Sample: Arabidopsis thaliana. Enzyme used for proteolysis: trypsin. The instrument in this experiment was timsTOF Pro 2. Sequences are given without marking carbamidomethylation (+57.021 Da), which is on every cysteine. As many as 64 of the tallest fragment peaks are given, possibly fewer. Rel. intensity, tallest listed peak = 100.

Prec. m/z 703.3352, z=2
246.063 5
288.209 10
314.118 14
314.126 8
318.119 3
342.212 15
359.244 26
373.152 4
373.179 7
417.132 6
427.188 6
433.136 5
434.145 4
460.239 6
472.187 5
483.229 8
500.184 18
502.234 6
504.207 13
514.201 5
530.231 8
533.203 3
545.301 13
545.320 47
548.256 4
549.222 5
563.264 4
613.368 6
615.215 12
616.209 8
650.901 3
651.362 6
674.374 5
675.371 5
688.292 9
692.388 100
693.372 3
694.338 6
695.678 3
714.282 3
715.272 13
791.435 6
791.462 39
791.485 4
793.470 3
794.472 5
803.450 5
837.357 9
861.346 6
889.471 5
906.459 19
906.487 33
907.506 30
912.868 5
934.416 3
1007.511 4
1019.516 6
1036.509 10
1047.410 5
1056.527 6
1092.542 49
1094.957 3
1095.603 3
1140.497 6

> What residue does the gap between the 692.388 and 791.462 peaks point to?
Measured gap 99.074 versus residue mass 99.068: a match to valine (V).

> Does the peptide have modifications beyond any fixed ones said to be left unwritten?
Yes: cyclisation to pyroglutamate on the N-terminus.

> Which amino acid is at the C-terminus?
Arginine [R].

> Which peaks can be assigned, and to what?
359.244 y3
545.320 y4
692.388 y5
791.462 y6
906.487 y7
1092.542 y9
314.118 b3
500.184 b5
615.215 b6
714.282 b7
861.346 b8
1047.410 b9
342.212 y3-NH3
675.371 y5-NH3
889.471 y7-NH3
472.187 a5
694.338 p-H2O²⁺
548.256 int(DVFW)

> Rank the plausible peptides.
* [-17.0265]-QAMGEDVFWAIR | 99%

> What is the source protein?
Berberine bridge enzyme-like 16 (At2g34810, O64745), residues 223 to 234 (other genes whose proteins hold it: 2).

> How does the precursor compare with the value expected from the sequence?
Error in ppm: +4.4 (calculated m/z 703.3321).

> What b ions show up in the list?
b3, b5, b6, b7, b8 and b9.

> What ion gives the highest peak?
At m/z 692.388: y5, corresponding to the last 5 residues (FWAIR), charge 1+.